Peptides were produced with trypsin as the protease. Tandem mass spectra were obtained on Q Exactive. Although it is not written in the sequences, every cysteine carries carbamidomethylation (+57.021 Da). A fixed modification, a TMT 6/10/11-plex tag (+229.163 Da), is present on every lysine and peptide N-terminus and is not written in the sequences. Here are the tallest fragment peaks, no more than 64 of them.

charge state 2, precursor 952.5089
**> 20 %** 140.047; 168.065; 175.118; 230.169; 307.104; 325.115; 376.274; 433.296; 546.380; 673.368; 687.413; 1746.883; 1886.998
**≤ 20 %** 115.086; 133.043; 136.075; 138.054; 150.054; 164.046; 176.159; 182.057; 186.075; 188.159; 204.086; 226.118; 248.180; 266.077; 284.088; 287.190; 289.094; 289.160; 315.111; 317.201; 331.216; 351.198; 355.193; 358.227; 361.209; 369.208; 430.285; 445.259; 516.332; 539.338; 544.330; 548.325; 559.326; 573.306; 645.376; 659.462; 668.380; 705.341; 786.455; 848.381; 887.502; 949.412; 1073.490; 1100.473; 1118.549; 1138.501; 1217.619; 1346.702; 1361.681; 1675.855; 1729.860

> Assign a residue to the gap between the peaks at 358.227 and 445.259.
The residue mass of serine (S) is 87.032, which matches the gap of 87.032.

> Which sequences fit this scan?
GASVEITGYEEYK
Reliability: 99%

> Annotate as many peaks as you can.
230.17	tag ion
376.27	y1
673.37	b5
445.26	b3
539.34	y2
786.46	b6
358.23	b2
136.08	immonium Y
287.19	b1
1118.55	y7
668.38	y3
544.33	b4
645.38	a5
887.50	b7
516.33	a4